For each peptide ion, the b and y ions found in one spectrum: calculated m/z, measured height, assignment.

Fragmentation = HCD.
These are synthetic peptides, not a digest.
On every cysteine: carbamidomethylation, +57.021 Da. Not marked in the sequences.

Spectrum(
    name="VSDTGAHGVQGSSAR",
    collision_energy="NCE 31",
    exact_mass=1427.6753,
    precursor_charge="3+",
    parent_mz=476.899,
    m_z=[477.242, 665.311, 621.795, 564.281, 761.390, 449.728, 187.108, 605.300, 513.757, 898.449, 175.119, 704.369, 485.247, 725.321, 476.728, 460.204, 333.188, 420.220, 302.135, 505.239, 246.156],
    ab=[1000, 995, 449, 392, 258, 254, 139, 128, 121, 66, 65, 52, 42, 36, 23, 22, 20, 19, 18, 15, 10],
    ann=["y5", "y14(2+)", "y13(2+)", "y12(2+)", "y8", "y9(2+)", "b2", "y6", "y11(2+)", "y9", "y1", "y7", "y10(2+)", "b8", "b10(2+)", "b5", "y3", "y4", "b3", "b11(2+)", "y2"]
)

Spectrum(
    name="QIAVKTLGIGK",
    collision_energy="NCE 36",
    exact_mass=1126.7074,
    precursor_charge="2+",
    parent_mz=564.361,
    m_z=[147.113, 886.572, 204.134, 716.466, 588.372, 374.240, 242.150, 815.535, 487.324, 244.166, 313.187, 317.218],
    ab=[1000, 409, 385, 284, 279, 173, 142, 142, 60, 54, 51, 50],
    ann=["y1", "y9", "y2", "y7", "y6", "y4", "b2", "y8", "y5", "y5(2+)", "b3", "y3"]
)

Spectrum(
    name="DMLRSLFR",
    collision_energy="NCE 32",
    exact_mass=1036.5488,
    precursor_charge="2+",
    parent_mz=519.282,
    m_z=[461.768, 175.119, 863.444, 522.303, 247.075, 716.376, 322.187, 516.260, 396.248, 435.271, 603.292, 339.706],
    ab=[1000, 299, 166, 149, 116, 101, 45, 35, 31, 28, 23, 21],
    ann=["y7(2+)", "y1", "b7", "y4", "b2", "b6", "y2", "b4", "y6(2+)", "y3", "b5", "y5(2+)"]
)

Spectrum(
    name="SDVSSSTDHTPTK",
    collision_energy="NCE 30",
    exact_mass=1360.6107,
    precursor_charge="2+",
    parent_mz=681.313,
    m_z=[1060.491, 580.283, 973.458, 345.213, 886.427, 530.749, 302.135, 203.066, 637.797, 389.167, 446.261, 799.394, 1017.412, 583.320],
    ab=[1000, 629, 551, 500, 471, 444, 310, 285, 265, 235, 223, 207, 199, 197],
    ann=["y10", "y11(2+)", "y9", "y3", "y8", "y10(2+)", "b3", "b2", "y12(2+)", "b4", "y4", "y7", "b10", "y5"]
)

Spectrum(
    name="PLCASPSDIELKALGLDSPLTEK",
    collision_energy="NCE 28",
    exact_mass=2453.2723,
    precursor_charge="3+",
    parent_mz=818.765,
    m_z=[1122.575, 959.504, 211.144, 963.525, 371.175, 1007.041, 1042.560, 1143.626, 691.853, 529.244, 674.372, 1072.589, 442.212, 789.399, 748.395, 1070.482, 828.356, 636.364, 902.483, 813.969, 587.340, 1183.566, 377.203, 1179.117, 692.906, 1271.721, 147.113, 890.961, 276.155, 656.334, 934.477, 1039.546, 1154.591, 757.427],
    ab=[1000, 813, 767, 693, 637, 560, 493, 479, 404, 398, 374, 358, 292, 251, 207, 197, 185, 181, 176, 166, 166, 156, 150, 143, 137, 126, 115, 108, 83, 70, 60, 57, 41, 30],
    ann=["y21(2+)", "y9", "b2", "y18(2+)", "b3", "y19(2+)", "y20(2+)", "y11", "b13(2+)", "b5", "y6", "y10", "b4", "y7", "b14(2+)", "b10", "b8", "y12(2+)", "y8", "y15(2+)", "y5", "b11", "y3", "y22(2+)", "y13(2+)", "y12", "y1", "b17(2+)", "y2", "b12(2+)", "b18(2+)", "b20(2+)", "b22(2+)", "y14(2+)"]
)

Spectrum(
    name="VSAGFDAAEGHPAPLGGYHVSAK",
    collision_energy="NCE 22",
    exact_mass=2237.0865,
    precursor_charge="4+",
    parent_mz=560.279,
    m_z=[684.669, 713.680, 660.990, 187.108, 554.618, 641.983, 592.960, 888.937, 795.905, 990.982, 760.386, 514.780, 818.416, 831.423, 695.865, 147.113, 598.825, 315.166, 530.939, 462.235, 507.260],
    ab=[1000, 601, 584, 496, 322, 273, 253, 209, 134, 134, 120, 97, 84, 81, 72, 69, 68, 63, 48, 46, 46],
    ann=["y21(3+)", "y22(3+)", "y20(3+)", "b2", "y17(3+)", "y19(3+)", "y18(3+)", "y18(2+)", "y16(2+)", "y20(2+)", "y15(2+)", "y10(2+)", "y8", "y17(2+)", "y14(2+)", "y1", "y12(2+)", "b4", "y16(3+)", "b5", "y15(3+)"]
)

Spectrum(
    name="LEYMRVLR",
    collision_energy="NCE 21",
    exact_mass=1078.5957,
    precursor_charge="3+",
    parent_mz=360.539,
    m_z=[483.763, 419.242, 243.134, 337.710, 175.119, 387.271, 792.407, 272.190, 288.203, 406.197, 347.173],
    ab=[1000, 819, 49, 28, 18, 8, 7, 7, 4, 1, 1],
    ann=["y7(2+)", "y6(2+)", "b2", "y5(2+)", "y1", "y3", "b6", "y4(2+)", "y2", "b3", "b5(2+)"]
)